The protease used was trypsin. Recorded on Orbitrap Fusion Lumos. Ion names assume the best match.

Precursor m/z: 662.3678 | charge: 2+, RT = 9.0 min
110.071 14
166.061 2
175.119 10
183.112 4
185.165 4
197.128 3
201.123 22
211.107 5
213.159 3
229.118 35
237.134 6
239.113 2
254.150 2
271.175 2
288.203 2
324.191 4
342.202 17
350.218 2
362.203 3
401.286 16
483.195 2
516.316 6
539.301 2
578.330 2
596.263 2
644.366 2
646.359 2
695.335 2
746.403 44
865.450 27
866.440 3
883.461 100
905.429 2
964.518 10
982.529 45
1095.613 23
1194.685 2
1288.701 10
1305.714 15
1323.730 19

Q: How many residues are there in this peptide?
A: It has 11 residues.

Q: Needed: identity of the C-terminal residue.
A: Arginine, written R.

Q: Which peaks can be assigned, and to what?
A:
- y1 +R, 175.119
- y2 +I, 288.203
- y3 +I, 401.286
- y4 +D, 516.316
- y6 +TE, 746.403
- y7 +H, 883.461
- y8 +V, 982.529
- y9 +I, 1095.613
- y10 +V, 1194.685
- b2 +EV, 229.118
- b3 +I, 342.202
- b5 +VH, 578.330
- y2-NH3, 271.175
- y7-H2O, 865.450
- y7-NH3, 866.440
- y8-H2O, 964.518
- y9-H2O++, 539.301
- b2-H2O, 211.107
- b3-H2O, 324.191
- b8-H2O, 905.429
- a2, 201.123
- precursor, 1323.730
- int(VI-CO), 185.165
- int(VI), 213.159
- int(VH), 237.134
- int(HT), 239.113
- int(IVH), 350.218
- imm(H), 110.071

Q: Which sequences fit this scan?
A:
1. EVIVHTEDIIR: 99%

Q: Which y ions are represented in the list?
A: y1, y2, y3, y4, y6, y7, y8, y9 and y10.

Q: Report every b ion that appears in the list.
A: b2, b3 and b5.

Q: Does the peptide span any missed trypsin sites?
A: None.